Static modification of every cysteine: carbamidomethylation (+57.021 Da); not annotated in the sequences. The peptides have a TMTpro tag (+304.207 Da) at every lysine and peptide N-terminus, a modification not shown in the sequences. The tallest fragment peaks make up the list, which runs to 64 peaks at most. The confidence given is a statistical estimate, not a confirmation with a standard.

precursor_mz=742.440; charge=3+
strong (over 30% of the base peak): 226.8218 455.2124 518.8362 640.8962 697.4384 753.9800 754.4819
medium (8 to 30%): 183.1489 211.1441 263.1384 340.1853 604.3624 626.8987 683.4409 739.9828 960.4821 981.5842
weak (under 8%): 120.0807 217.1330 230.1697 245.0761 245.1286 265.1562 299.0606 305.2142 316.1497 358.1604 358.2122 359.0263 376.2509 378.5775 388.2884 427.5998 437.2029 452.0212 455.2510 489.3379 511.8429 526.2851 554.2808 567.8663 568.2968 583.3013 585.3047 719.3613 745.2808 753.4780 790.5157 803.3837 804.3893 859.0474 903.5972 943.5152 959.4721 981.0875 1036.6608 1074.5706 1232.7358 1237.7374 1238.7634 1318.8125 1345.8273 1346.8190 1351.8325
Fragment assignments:
m/z 697.4384: b7(2+)
m/z 754.4819: b8(2+) iso1
m/z 753.9800: b8(2+)
m/z 640.8962: b6(2+)
m/z 518.8362: b4(2+)
m/z 455.2124: PIED internal
m/z 183.1489: LP-CO internal
m/z 604.3624: b3
m/z 340.1853: PIE internal
m/z 211.1441: LP internal
m/z 120.0807: immonium F
m/z 719.3613: y6
m/z 245.0761: ED internal
m/z 376.2509: b1
m/z 489.3379: b2
m/z 358.1604: IED internal
m/z 1036.6608: b4
m/z 981.0875: b12(2+)
m/z 217.1330: PF-CO internal
m/z 305.2142: whole tag
m/z 790.5157: KPFL internal
m/z 265.1562: y2
m/z 358.2122: PFL internal
m/z 859.0474: b10(2+)
m/z 554.2808: PIEDV internal
m/z 245.1286: PF internal
First choice: AIDKPFLLPIEDVF, 99%
Chemical formula: C95[13C]14H171N17[15N]4O27; Calculated monoisotopic mass: 2224.3004 Da; Cleavages seen: 9 of 13; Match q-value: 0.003; Observed mass: 2224.298 Da; Cleavage: one end was not made by the enzyme; Stretches of unproven order: P5-F6, P9-I10, E11-D12, V13-F14

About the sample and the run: The protease used was trypsin. The mass spectrometer was Orbitrap Fusion Lumos.